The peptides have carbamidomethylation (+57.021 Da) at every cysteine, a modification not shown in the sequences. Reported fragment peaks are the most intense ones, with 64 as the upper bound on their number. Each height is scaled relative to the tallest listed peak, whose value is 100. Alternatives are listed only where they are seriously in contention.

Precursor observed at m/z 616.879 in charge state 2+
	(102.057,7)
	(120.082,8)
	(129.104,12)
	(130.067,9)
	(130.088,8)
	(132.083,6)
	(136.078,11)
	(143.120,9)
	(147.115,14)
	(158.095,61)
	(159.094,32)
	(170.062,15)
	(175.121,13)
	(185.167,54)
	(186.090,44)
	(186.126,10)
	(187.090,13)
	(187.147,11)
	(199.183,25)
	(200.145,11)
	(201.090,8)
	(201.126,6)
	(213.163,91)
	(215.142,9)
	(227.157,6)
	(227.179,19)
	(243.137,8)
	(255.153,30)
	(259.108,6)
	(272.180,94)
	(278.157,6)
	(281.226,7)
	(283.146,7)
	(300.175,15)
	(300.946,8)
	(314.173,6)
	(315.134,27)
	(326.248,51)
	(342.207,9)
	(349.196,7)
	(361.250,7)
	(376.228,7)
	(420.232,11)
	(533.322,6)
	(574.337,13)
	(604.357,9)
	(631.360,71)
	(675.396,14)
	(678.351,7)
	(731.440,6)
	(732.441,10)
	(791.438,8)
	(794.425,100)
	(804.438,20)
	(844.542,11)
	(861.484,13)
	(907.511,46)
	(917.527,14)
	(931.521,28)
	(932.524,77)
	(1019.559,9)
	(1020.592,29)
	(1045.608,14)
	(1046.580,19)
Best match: VLLLYGGGSVVR, probability 0.95
Modifications: none
Explained intensity: 44%
Neutral mass: 1231.743 Da
Residues whose order the peaks leave open: V1-L2, G7-V11
Explained peaks: 175.121 = y1, 574.337 = y6, 631.360 = y7, 794.425 = y8, 907.511 = y9, 1020.592 = y10, 213.163 = b2, 326.248 = b3, 158.095 = y1-NH3, 185.167 = a2, 199.183 = int. LL-CO, 227.179 = int. LL, 259.108 = int. GGGS, 136.078 = imm. Y

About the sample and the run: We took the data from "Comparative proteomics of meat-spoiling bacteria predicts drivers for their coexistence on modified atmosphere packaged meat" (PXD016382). Experimental condition: material: bacterial cells; medium: meat simulation medium; time: exponential growth phase. Enzyme used for proteolysis: trypsin. The spectra come from Q Exactive HF-X, and fragmentation was by HCD.